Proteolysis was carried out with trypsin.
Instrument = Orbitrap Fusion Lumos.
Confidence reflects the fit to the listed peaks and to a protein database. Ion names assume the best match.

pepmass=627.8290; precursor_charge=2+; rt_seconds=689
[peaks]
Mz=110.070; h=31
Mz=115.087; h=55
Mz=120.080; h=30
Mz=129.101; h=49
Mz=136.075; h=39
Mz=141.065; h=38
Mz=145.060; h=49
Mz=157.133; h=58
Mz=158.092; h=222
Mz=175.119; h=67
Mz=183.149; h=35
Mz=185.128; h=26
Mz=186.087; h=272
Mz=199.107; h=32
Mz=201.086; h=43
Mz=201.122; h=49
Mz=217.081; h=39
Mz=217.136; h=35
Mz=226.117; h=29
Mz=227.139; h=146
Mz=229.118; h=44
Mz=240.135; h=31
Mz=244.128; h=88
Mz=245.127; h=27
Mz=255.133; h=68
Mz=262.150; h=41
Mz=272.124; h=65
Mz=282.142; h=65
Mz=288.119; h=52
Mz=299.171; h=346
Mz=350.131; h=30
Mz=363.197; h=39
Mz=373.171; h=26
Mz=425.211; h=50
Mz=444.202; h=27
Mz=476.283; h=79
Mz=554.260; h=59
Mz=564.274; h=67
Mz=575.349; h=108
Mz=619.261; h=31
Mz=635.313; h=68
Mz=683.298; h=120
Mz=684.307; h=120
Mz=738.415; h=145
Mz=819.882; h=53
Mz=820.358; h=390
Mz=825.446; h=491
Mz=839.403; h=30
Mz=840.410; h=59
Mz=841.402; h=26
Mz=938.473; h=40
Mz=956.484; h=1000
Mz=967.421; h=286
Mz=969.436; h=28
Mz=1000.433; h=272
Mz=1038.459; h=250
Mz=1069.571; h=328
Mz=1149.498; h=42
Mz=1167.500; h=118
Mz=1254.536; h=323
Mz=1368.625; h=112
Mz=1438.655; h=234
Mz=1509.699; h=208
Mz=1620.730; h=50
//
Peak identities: {"136.08": "imm. Y", "157.13": "internal AI-CO", "158.09": "a2", "175.12": "y1", "185.13": "internal AI", "186.09": "b2", "245.13": "y2-NH3", "262.15": "y2", "282.14": "b3-NH3", "299.17": "b3", "363.20": "y3", "476.28": "y4", "575.35": "y5", "738.42": "y6", "825.45": "y7", "938.47": "y8-H2O", "956.48": "y8", "1069.57": "y9"}
Possible sequences:
- NAIMSYVLTSR (confidence 99%)
Chemical formula: C54H91N15O17S | Calculated mass: 1253.6438 Da | Precursor mass error: -0.3 ppm | Matched intensity: 45% | Cleavages seen: 9 of 10 | Residues whose order the peaks leave open: N1-A2